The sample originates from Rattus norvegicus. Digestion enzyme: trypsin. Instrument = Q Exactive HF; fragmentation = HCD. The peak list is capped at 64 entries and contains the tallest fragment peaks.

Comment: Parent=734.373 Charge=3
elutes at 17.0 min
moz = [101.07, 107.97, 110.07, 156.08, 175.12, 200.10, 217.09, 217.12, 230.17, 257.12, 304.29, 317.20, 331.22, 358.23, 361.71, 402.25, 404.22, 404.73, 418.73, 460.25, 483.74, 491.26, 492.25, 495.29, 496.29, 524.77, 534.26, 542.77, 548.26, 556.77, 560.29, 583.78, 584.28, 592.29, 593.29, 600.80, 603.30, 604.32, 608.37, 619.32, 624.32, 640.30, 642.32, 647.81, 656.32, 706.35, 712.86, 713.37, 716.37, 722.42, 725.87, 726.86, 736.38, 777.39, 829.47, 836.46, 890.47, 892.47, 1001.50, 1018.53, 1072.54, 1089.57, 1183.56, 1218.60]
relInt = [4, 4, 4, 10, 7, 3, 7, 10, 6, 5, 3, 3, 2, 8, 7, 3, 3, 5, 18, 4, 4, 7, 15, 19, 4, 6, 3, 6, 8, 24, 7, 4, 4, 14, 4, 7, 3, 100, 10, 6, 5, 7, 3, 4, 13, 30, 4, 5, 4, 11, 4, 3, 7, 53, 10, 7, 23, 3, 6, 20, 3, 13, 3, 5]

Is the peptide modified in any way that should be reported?
Yes, it is modified: a TMT 6/10/11-plex tag on the N-terminus and oxidation on M6.

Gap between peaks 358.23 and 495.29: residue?
The residue matching the gap of 137.06 is histidine (H), residue mass 137.06.

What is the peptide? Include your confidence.
(tmt)-QHLNNM(ox)EAQLASQSTQR
Probability correct: 0.99

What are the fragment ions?
175.12: y1, 404.22: y3, 491.26: y4, 619.32: y5, 706.35: y6, 777.39: y7, 890.47: y8, 1018.53: y9, 1089.57: y10, 358.23: b1, 495.29: b2, 608.37: b3, 722.42: b4, 361.71: b4 2+, 836.46: b5, 418.73: b5 2+, 492.25: b6 2+, 556.77: b7 2+, 592.29: b8 2+, 656.32: b9 2+, 712.86: b10 2+, 1001.50: y9-NH3, 1072.54: y10-NH3, 600.80: y11-H2O 2+, 483.74: b6-NH3 2+, 548.26: b7-NH3 2+, 583.78: b8-NH3 2+, 647.81: b9-NH3 2+, 200.10: internal-AQ, 101.07: imm(Q), 110.07: imm(H), 230.17: cleaved tag, 584.28: b8-NH3 2+ isotope, 713.37: b10 2+ isotope

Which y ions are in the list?
y1, y3, y4, y5, y6, y7, y8, y9 and y10.

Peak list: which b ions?
b1, b2, b3, b4, b5, b6, b7, b8, b9 and b10.

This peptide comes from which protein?
Nucleoprotein TPR (Tpr, F1MA98), residues 906 to 922.

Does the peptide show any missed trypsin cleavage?
None were missed.